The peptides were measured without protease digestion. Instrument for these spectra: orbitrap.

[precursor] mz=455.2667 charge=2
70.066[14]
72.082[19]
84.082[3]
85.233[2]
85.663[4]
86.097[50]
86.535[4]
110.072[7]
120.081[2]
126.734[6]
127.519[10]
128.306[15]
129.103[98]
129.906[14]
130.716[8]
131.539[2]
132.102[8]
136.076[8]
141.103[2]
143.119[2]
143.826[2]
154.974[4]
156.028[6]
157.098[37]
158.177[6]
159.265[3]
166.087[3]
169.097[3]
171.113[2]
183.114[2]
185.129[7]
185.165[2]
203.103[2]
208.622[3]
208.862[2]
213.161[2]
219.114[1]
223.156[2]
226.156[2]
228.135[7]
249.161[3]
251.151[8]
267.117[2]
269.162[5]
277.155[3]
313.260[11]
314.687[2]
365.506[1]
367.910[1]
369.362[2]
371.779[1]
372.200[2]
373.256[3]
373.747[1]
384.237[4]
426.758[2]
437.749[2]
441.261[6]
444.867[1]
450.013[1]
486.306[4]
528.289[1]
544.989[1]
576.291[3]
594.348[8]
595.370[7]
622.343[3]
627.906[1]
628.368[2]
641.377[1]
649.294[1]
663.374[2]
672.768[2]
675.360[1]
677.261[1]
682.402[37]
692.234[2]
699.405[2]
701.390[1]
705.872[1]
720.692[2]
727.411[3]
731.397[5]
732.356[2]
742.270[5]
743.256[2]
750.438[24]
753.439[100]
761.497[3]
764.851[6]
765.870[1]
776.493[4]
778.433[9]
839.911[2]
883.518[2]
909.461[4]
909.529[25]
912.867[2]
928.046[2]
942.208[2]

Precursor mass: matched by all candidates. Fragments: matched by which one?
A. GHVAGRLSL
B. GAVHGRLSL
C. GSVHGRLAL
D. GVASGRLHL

It's D: GVASGRLHL.

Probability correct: 0.99
Fragment assignments:
| m/z | ion |
|---|---|
| 72.082 | immonium V |
| 86.097 | immonium L/I |
| 110.072 | immonium H |
| 129.103 | a2 |
| 132.102 | y1 |
| 143.119 | int. VA-CO |
| 157.098 | b2 |
| 171.113 | int. VA |
| 228.135 | b3 |
| 251.151 | y2-H2O |
| 269.162 | y2 |
| 372.200 | int. ASGR |
| 426.758 | y8 2+ |
| 528.289 | b6 |
| 595.370 | y5 |
| 641.377 | b7 |
| 682.402 | y6 |
| 750.438 | a8 |
| 753.439 | y7 |
| 778.433 | b8 |
| 909.529 | parent |